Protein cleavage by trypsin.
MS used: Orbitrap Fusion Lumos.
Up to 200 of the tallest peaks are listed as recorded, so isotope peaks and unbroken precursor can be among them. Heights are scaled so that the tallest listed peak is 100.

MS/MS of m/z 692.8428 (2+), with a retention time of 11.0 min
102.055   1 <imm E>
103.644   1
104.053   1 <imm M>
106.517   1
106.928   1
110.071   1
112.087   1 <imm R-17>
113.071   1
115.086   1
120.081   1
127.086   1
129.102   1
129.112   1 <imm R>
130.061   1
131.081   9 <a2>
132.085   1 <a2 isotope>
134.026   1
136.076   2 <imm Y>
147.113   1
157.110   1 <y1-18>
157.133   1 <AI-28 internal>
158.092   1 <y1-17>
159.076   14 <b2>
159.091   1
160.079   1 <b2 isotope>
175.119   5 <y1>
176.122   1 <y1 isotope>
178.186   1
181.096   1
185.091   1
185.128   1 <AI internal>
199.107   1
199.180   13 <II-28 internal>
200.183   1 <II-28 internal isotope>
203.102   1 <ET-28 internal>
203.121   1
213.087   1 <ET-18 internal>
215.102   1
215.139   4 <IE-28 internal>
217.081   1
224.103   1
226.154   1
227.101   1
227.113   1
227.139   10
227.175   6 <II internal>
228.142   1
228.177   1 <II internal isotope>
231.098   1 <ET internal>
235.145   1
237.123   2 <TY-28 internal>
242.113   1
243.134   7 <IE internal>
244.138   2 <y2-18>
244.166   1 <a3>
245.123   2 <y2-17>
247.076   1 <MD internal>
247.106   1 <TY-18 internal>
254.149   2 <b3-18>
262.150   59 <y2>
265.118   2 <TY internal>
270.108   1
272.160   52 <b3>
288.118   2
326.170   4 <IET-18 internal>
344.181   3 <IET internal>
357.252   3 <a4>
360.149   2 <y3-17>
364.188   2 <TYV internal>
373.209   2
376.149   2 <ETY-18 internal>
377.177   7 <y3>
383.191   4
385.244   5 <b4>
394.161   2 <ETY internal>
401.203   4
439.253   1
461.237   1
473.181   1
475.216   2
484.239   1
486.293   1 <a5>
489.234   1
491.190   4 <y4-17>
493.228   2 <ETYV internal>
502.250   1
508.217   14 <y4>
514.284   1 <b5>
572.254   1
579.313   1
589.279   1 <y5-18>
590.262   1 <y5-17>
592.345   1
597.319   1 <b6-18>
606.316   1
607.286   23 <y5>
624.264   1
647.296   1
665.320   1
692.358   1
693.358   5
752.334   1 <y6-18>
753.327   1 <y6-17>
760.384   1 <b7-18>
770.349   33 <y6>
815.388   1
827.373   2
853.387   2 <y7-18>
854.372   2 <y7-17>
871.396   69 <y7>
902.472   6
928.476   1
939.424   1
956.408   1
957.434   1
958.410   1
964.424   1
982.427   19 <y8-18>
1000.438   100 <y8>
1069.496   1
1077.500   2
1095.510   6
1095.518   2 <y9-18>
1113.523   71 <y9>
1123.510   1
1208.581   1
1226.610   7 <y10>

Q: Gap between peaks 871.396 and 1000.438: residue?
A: The gap is 129.042, which matches glutamate (E), residue mass 129.043.

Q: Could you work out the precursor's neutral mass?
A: Neutral mass = 2 × (m/z − 1.00728) = 1383.671 Da.

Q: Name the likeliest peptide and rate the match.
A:
1) SAIIETYVMDSR | 99%

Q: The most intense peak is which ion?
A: The peak at m/z 1000.438 is the ion y8, which here means the last 8 residues (ETYVMDSR), charge 1+.

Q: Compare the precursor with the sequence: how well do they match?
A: Calculation gives m/z 692.8425, hence an error of +0.5 ppm.